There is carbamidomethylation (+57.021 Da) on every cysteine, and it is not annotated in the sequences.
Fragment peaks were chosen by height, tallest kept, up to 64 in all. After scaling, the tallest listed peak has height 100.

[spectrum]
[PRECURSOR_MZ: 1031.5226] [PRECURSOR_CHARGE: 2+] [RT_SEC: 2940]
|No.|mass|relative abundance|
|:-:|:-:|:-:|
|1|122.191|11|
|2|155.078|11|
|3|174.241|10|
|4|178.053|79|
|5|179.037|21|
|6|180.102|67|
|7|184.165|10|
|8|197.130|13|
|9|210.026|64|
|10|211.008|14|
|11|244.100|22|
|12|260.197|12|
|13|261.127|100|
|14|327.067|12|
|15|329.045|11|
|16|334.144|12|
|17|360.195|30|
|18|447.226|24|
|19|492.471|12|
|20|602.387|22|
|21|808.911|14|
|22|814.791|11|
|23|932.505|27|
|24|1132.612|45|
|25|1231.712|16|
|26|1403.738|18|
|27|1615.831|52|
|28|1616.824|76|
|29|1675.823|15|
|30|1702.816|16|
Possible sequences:
- LM(ox)VSPDGDVTVTNDGATILK [0.90]
Modifications: oxidation on M2
Formula: C87H148N22O33S
Error: +0.3 ppm
Bond coverage: 8 of 19
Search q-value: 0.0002
Precursor neutral mass: 2061.031 Da
Fragment assignments: [(260.197, "y2"), (602.387, "y6"), (932.505, "y9"), (1132.612, "y11"), (1403.738, "y14"), (1615.831, "y16"), (261.127, "b2"), (360.195, "b3"), (447.226, "b4"), (197.130, "b2-CH4SO"), (334.144, "internal M(ox)VS"), (1616.824, "y16 iso1")]

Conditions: The enzyme used for digestion was trypsin. These are HCD spectra acquired on Q Exactive.